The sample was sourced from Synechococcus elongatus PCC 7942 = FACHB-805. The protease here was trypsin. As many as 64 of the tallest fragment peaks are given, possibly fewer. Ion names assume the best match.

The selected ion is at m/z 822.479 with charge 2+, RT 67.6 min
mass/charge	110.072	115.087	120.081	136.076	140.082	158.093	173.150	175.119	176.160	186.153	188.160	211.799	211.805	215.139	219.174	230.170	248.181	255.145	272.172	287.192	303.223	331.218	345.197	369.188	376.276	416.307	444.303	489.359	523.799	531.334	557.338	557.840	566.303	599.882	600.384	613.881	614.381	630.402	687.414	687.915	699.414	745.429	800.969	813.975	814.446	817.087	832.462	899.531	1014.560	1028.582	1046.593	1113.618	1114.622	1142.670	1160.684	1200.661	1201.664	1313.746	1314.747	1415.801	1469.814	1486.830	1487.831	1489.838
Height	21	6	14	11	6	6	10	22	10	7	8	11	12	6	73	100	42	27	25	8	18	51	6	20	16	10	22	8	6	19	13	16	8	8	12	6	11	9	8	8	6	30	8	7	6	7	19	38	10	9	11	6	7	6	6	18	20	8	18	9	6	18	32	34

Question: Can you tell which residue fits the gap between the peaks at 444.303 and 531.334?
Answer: The spacing of 87.031 matches serine (S), whose residue mass is 87.032.

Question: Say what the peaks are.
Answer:
| m/z | ion |
|---|---|
| 175.119 | y1 +R |
| 272.172 | y2 +P |
| 699.414 | y6 |
| 899.531 | y8 +SI |
| 1014.560 | y9 +D |
| 1113.618 | y10 +V |
| 1200.661 | y11 +S |
| 1313.746 | y12 +I |
| 331.218 | b1 +[TMT6plex]-T |
| 444.303 | b2 +I |
| 531.334 | b3 +S |
| 630.402 | b4 +V |
| 745.429 | b5 +D |
| 832.462 | b6 +S |
| 1046.593 | b8 +IT |
| 158.093 | y1-NH3 |
| 255.145 | y2-NH3 |
| 369.188 | y3-NH3 |
| 814.446 | b6-H2O |
| 1028.582 | b8-H2O |
| 303.223 | a1 |
| 416.307 | a2 |
| 813.975 | precursor-NH3(2+) |
| 230.170 | intact tag |
| 1114.622 | y10 13C |
| 1201.664 | y11 13C |

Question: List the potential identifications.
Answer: [TMT6plex]-TISVDSITLVNPR
Estimated probability: 99%
Other possibilities: -